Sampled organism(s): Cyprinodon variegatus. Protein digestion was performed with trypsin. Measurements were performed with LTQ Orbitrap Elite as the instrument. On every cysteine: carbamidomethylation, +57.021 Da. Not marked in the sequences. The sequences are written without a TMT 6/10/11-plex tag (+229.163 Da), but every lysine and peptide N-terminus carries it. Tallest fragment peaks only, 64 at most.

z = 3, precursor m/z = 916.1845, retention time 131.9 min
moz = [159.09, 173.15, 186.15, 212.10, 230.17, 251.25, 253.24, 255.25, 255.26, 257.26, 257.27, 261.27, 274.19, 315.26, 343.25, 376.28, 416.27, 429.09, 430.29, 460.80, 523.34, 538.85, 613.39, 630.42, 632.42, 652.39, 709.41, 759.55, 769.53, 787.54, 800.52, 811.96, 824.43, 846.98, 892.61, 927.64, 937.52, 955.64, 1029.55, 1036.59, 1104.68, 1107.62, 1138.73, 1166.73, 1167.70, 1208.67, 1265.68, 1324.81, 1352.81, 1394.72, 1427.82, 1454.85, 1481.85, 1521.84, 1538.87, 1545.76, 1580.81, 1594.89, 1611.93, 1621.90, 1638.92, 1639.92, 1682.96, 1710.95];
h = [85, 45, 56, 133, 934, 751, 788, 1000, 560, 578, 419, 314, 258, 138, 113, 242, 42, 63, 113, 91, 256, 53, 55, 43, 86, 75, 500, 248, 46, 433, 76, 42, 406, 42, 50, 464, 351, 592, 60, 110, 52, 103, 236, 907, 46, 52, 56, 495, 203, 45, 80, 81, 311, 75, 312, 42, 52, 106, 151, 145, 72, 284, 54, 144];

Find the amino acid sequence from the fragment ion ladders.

Precursor neutral mass is 2745.532 Da (m/z 916.1845, charge state 3+).

The y-ion series, read from the C-terminus, with a start of 19.018 (water plus a proton):
y1 376.28: +357.26 = K(+229.16)
y2 523.34: +147.06 = F
y3 652.39: +129.05 = E
y4 709.41: +57.02 = G
y5 824.43: +115.02 = tentatively D
y6 937.52: +113.09 = L/I
y7 1036.59: +99.07 = V
y8 1107.62: +71.03 = A
y9 1208.67: +101.05 = T
y10 1265.68: +57.01 = G
y11 1394.72: +129.04 = E
y12 1580.81: +186.09 = W
Last y -> MH+ (whole peptide): 1165.73 = a gap of unknown composition

b series from the N-terminal end, starting value H+ (1.007):
b1 343.25: +342.24 = L/I with the terminal +229.16
b2 430.29: +87.04 = S
b3 787.54: +357.25 = K(+229.16)
b5 955.64: +168.10 = maybe A + P; order not shown
b7 1166.73: +211.09 = maybe N + P; order not shown
b8 1352.81: +186.08 = W
b9 1481.85: +129.04 = E
b10 1538.87: +57.02 = G
b11 1639.92: +101.05 = T
b12 1710.95: +71.03 = A

The steps fix LSK{168.10}{211.09}WEGTAVL{115.02}GEFK, where a mass stands for residues that they leave open. Any L could be I.

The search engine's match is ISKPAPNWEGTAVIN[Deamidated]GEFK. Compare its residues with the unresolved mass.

- PA: calculated 168.090, observed 168.10
- PN: calculated 211.096, observed 211.09
- N[Deamidated]: calculated 115.027, observed 115.02
Its calculated mass is 2745.531 Da, and the precursor gives 2745.532.

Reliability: 99%
Assigned peaks: cleaved tag (230.17), b7 (1166.73), b5 (955.64), y4 (709.41), a8 (1324.81), a5 (927.64), b3 (787.54), y5 (824.43), y6 (937.52), b10 (1538.87), b9 (1481.85), b11 (1639.92), y2 (523.34), a3 (759.55), y1 (376.28), a7 (1138.73), b8 (1352.81), a11 (1611.93), b11-18 (1621.90), b12 (1710.95), a1 (315.26), internal PN (212.10), b1 (343.25), b2 (430.29), y7 (1036.59), y8 (1107.62), W immonium (159.09), y3 (652.39), b10-17 (1521.84), y10 (1265.68), internal SKPA (613.39), a12 (1682.96), y12 (1580.81), y9 (1208.67), b3-18 (769.53), y11 (1394.72), b11-17^2 (811.96), b12-18^2 (846.98)